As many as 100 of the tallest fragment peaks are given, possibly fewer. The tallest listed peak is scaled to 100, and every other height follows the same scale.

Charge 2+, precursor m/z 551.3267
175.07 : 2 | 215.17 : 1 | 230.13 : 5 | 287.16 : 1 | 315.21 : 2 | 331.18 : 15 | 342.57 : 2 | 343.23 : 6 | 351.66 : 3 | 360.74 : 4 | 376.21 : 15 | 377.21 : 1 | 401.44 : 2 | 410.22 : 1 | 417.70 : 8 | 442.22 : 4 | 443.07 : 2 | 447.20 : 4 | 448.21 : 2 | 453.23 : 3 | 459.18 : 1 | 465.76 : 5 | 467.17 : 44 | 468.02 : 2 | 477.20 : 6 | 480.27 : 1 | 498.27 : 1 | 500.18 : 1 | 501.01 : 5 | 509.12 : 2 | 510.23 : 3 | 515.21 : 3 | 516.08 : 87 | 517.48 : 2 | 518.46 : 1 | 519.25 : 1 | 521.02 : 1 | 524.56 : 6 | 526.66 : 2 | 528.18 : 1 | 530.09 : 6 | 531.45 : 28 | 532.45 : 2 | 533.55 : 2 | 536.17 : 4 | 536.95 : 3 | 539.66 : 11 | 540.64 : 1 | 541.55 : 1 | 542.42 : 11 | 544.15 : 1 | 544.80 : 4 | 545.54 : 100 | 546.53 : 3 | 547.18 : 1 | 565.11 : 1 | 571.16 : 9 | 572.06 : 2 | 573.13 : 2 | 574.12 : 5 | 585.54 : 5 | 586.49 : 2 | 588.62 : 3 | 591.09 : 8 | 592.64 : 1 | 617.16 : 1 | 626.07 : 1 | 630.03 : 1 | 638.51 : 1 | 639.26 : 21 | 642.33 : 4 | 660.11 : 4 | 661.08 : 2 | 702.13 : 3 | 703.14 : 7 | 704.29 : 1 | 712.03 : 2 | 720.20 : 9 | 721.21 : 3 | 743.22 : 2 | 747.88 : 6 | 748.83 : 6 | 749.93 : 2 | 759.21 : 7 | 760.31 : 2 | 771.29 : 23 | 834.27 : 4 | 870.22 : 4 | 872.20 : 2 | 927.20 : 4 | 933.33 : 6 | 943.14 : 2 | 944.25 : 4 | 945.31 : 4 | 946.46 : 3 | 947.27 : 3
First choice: (+229.16)-LVEAEVGR (very high)
Modifications: a TMT 6/10/11-plex tag on the N-terminus | Chemical formula: C45[13C]4H85N12[15N]O15 | Calculated mass: 1100.6393 Da | Backbone bonds with an ion: 4 of 7 | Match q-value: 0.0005 | From protein: Protocadherin-8 (Pcdh8, Q7TSK3) | Residues: 536-543 | Organism: Mus musculus | Order taken from the database: A4-E5, V6-R8
Annotated peaks: a1 (315.21) | y3 (331.18) | b1 (343.23) | y5 (531.45) | y5 isotope (532.45) | p-18(2+) (542.42) | b3 (571.16) | b3 isotope (572.06) | y6 (660.11) | y6 isotope (661.08) | y7 (759.21) | y7 isotope (760.31) | b5 (771.29)

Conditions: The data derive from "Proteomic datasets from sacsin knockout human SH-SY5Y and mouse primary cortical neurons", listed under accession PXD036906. Species: Mus musculus. The digestion used trypsin. For these spectra the fragmentation method was CID. Fragment masses are of low resolution, good to about 0.5 m/z.